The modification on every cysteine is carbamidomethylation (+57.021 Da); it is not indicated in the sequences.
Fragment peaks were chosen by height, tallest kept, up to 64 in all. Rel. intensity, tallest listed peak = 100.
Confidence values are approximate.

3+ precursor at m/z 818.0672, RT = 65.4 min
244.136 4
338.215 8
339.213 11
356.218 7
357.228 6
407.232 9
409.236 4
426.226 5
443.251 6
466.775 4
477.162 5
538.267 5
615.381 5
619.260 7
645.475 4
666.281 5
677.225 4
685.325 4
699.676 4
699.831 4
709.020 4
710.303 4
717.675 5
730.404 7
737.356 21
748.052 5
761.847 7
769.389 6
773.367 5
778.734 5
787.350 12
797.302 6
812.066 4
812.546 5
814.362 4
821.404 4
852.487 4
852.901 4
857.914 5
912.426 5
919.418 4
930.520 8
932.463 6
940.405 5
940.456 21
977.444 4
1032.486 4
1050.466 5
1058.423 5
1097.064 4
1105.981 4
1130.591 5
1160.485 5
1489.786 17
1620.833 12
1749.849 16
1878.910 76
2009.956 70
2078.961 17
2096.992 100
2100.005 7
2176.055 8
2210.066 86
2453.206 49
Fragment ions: 615.381 = y5, 730.404 = y6 +D, 930.520 = y8 +SL, 1489.786 = y13, 1620.833 = y14 +M, 1749.849 = y15 +E, 1878.910 = y16 +E, 2009.956 = y17 +M, 2096.992 = y18 +S, 2210.066 = y19 +L, 737.356 = y19+++, 356.218 = b3 +ELL, 443.251 = b4 +S, 761.847 = b13++, 919.418 = b16++ +SLD, 2078.961 = b18 +QL, 685.325 = b6-H2O, 814.362 = b7-H2O, 1160.485 = b10-H2O, 852.901 = b15-H2O++, 812.066 = precursor-H2O+++, 477.162 = internal-SMEE
Top hit: ELLSMEEMNTKDTSLDQLLNK [99%]
Modified residues: none
Formula: C102H174N26O39S2
Share of listed intensity explained: 63%
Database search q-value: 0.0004
Protein: Uncharacterized protein (CHLRE_02g077200v5, A0A2K3E093)
Taxon: Chlamydomonas reinhardtii
Order not fixed by the main ion series: E1-L2, N9-T13, S14-L15, Q17-L18, L19-K21

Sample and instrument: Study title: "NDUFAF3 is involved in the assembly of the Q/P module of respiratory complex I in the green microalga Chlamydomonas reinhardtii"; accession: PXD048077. The biological source of the sample is Chlamydomonas reinhardtii. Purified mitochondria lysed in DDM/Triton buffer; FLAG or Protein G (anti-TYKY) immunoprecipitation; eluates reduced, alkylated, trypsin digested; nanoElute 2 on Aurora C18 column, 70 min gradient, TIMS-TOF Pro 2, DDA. The sample: material: purified mitochondria; extract: immunoprecipitation eluate. Proteins were proteolysed with trypsin. The instrument used was Q Exactive.